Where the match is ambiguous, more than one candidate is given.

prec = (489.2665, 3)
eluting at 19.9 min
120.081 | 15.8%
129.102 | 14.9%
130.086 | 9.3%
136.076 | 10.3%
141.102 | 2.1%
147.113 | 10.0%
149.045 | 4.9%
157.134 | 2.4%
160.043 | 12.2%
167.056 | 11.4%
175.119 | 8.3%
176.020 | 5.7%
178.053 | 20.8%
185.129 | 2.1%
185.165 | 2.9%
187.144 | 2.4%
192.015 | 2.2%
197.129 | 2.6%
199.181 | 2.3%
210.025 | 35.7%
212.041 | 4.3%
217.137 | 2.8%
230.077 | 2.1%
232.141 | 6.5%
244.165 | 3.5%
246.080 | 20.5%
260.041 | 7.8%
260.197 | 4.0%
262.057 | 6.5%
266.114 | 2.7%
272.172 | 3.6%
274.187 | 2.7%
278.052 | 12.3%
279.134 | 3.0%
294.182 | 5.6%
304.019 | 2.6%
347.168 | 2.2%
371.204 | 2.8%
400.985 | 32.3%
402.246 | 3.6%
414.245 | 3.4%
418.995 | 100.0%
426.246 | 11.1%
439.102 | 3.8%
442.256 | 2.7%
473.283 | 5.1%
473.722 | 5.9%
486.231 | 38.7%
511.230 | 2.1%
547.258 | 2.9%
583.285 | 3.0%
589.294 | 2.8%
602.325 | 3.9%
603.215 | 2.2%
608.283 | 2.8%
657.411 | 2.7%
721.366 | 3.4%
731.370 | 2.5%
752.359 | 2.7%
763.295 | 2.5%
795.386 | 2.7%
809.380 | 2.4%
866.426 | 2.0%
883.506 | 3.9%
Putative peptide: RDVDPPEHFILK
Match confidence: 99%
PTMs: none; Monoisotopic mass: 1464.7725 Da; Backbone bonds with an ion: 8 of 11; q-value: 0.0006; Protein match: Arginase-2, mitochondrial (ARG2, P78540); Position in protein: 199-210; Protein's organism: Homo sapiens; Precursor neutral mass: 1464.778 Da; Residues the ladder does not order: R1-V3, P6-E7
Assigned peaks:
120.081 | 15.8% [imm F]
129.102 | 14.9% [y1-H2O]
130.086 | 9.3% [y1-NH3]
136.076 | 10.3% [n/a]
141.102 | 2.1% [n/a]
147.113 | 10.0% [y1]
149.045 | 4.9% [n/a]
157.134 | 2.4% [n/a]
160.043 | 12.2% [n/a]
167.056 | 11.4% [n/a]
175.119 | 8.3% [n/a]
176.020 | 5.7% [n/a]
178.053 | 20.8% [n/a]
185.129 | 2.1% [n/a]
185.165 | 2.9% [n/a]
187.144 | 2.4% [y3++]
192.015 | 2.2% [n/a]
197.129 | 2.6% [n/a]
199.181 | 2.3% [n/a]
210.025 | 35.7% [n/a]
212.041 | 4.3% [n/a]
217.137 | 2.8% [n/a]
230.077 | 2.1% [n/a]
232.141 | 6.5% [n/a]
244.165 | 3.5% [n/a]
246.080 | 20.5% [n/a]
260.041 | 7.8% [n/a]
260.197 | 4.0% [y2]
262.057 | 6.5% [n/a]
266.114 | 2.7% [n/a]
272.172 | 3.6% [n/a]
274.187 | 2.7% [n/a]
278.052 | 12.3% [n/a]
279.134 | 3.0% [n/a]
294.182 | 5.6% [n/a]
304.019 | 2.6% [n/a]
347.168 | 2.2% [n/a]
371.204 | 2.8% [b3]
400.985 | 32.3% [n/a]
402.246 | 3.6% [n/a]
414.245 | 3.4% [n/a]
418.995 | 100.0% [n/a]
426.246 | 11.1% [n/a]
439.102 | 3.8% [n/a]
442.256 | 2.7% [y7++]
473.283 | 5.1% [n/a]
473.722 | 5.9% [b8++]
486.231 | 38.7% [b4]
511.230 | 2.1% [int(PEHF)]
547.258 | 2.9% [b9++]
583.285 | 3.0% [b5]
589.294 | 2.8% [n/a]
602.325 | 3.9% [n/a]
603.215 | 2.2% [n/a]
608.283 | 2.8% [int(PPEHF)]
657.411 | 2.7% [y5]
721.366 | 3.4% [int(PPEHFI)]
731.370 | 2.5% [n/a]
752.359 | 2.7% [n/a]
763.295 | 2.5% [n/a]
795.386 | 2.7% [n/a]
809.380 | 2.4% [b7]
866.426 | 2.0% [n/a]
883.506 | 3.9% [y7]

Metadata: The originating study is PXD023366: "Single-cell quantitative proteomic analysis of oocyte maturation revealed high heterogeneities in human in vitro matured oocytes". This sample is of Homo sapiens origin. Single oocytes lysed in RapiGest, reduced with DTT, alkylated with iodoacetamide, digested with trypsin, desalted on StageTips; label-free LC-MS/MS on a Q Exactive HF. The sample: material: oocyte (single cell); time: metaphase II; treatment: in vitro maturation. Protein cleavage by trypsin. Instrument: Q Exactive HF (fragmentation by HCD).